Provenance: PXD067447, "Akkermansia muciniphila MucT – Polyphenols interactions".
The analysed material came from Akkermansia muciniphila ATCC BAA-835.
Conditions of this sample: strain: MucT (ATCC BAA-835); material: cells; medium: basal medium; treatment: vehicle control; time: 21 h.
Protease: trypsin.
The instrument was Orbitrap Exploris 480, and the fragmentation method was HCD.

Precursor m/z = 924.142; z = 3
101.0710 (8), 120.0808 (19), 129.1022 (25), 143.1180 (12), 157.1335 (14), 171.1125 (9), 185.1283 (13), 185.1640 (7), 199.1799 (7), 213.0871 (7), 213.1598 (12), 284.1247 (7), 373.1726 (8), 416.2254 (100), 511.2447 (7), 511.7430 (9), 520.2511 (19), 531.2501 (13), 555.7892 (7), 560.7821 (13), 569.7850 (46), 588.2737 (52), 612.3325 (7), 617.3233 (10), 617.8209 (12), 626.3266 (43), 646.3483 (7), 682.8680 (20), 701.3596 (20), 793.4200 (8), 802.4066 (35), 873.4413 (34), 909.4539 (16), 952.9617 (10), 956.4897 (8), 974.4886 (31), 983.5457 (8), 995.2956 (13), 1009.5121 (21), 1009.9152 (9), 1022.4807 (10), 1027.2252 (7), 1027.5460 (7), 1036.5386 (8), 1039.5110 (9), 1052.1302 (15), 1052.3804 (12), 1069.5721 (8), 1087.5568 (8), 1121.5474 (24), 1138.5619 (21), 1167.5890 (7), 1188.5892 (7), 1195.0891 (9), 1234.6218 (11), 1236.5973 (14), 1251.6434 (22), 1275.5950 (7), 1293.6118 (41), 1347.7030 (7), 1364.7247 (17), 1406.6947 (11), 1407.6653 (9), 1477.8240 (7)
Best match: QFQELGHQAVLLIGDFTATIGDPSGR - 99%
Elemental formula: C123H192N34O39
Intensity explained: 73%
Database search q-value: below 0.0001
Protein: Tyrosine--tRNA ligase (Amuc_0140, B2ULU0)
Location: 59-84
Species: Akkermansia muciniphila
Precursor neutral mass: 2769.404 Da
Order not shown by the fragments: Q1-A9, P23-R26
Fragment matches:
101.0710 → a1
120.0808 → immonium F
143.1180 → internal-LG-CO
171.1125 → internal-LG
185.1640 → internal-VL-CO
213.0871 → internal-DP
213.1598 → internal-VL
416.2254 → y4
511.2447 → b9-H2O^2
511.7430 → b9-NH3^2
520.2511 → b9^2
531.2501 → y5
560.7821 → b10-H2O^2
569.7850 → b10^2
588.2737 → y6
617.3233 → b11-H2O^2
617.8209 → b11-NH3^2
626.3266 → b11^2
682.8680 → b12^2
701.3596 → y7
802.4066 → y8
873.4413 → y9
956.4897 → y10-H2O
974.4886 → y10
1022.4807 → b9-NH3
1039.5110 → b9
1121.5474 → y11
1138.5619 → b10
1234.6218 → b11-NH3
1236.5973 → y12
1251.6434 → b11
1275.5950 → y13-H2O
1293.6118 → y13
1347.7030 → b12-NH3
1364.7247 → b12
1406.6947 → y14
1477.8240 → b13